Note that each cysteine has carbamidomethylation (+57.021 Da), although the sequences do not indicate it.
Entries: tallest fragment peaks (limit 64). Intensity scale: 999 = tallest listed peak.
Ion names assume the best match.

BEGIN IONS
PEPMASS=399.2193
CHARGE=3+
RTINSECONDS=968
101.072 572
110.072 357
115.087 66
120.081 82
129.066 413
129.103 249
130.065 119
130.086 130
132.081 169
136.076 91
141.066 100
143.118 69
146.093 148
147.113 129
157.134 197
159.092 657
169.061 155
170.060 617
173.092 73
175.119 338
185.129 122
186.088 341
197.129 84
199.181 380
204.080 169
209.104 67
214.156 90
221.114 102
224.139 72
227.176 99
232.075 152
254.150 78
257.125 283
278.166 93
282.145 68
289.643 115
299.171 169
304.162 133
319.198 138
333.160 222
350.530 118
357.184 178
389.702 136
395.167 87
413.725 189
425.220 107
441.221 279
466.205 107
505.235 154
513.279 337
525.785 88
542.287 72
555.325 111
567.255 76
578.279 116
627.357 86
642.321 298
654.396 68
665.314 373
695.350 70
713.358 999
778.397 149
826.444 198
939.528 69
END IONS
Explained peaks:
m/z 147.113: y1
m/z 319.198: y3
m/z 513.279: y5
m/z 642.321: y6
m/z 713.358: y7
m/z 357.184: y7++
m/z 826.444: y8
m/z 413.725: y8++
m/z 939.528: y9
m/z 129.066: b2
m/z 257.125: b3
m/z 129.103: y1-H2O
m/z 130.086: y1-NH3
m/z 695.350: y7-H2O
m/z 525.785: y10-NH3++
m/z 101.072: a2
m/z 299.171: internal GQL
m/z 395.167: internal AEGH
m/z 110.072: immonium H
Candidates:
#1 AGQLIAEGHATK (prob. 0.99)
Calculated monoisotopic mass: 1194.6357 Da | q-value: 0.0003 | Taxon: Mycobacterium tuberculosis
Apparently also in the isolation window: WCALSHHER, charge 3, m/z 399.19; its peaks: y1 175.119, y2 304.162, y3 441.221, y4 578.279, y5 665.314, y6 778.397

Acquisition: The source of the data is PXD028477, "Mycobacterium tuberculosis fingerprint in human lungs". Species in the dataset: Homo sapiens and Mycobacterium tuberculosis H37Rv. Sample conditions: material: exhaled breath condensate; extract: total protein, trypsin digest. Proteins were subjected to digestion with trypsin. The peptides were measured on Q Exactive HF-X.